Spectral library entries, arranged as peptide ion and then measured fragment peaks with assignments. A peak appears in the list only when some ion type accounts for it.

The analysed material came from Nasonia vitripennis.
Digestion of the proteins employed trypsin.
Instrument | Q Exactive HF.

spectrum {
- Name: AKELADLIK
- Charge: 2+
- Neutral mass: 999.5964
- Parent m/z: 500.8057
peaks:
84.045 : 36 <immonium E-H2O>,
84.081 : 181 <immonium K-NH3>,
86.097 : 424 <immonium L/I>,
102.055 : 43 <immonium E>,
129.102 : 1000 <y1-H2O>,
130.086 : 96 <y1-NH3>,
147.112 : 202 <y1>,
183.113 : 44 <b2-NH3>,
200.139 : 173 <b2>,
260.197 : 53 <y2>,
300.155 : 36 <internal LAD>,
311.171 : 27 <b3-H2O>,
329.181 : 64 <b3>,
373.279 : 54 <y3>,
413.237 : 38 <internal LADL>,
429.198 : 28 <internal ELAD>,
456.774 : 27 <y8-NH3++>,
465.287 : 91 <y8++>,
488.308 : 26 <y4>,
559.345 : 63 <y5>,
628.328 : 19 <b6>,
672.428 : 112 <y6>,
741.414 : 32 <b7>,
783.464 : 43 <y7-H2O>,
784.444 : 34 <y7-NH3>,
801.470 : 266 <y7>
}
Probability correct: 99%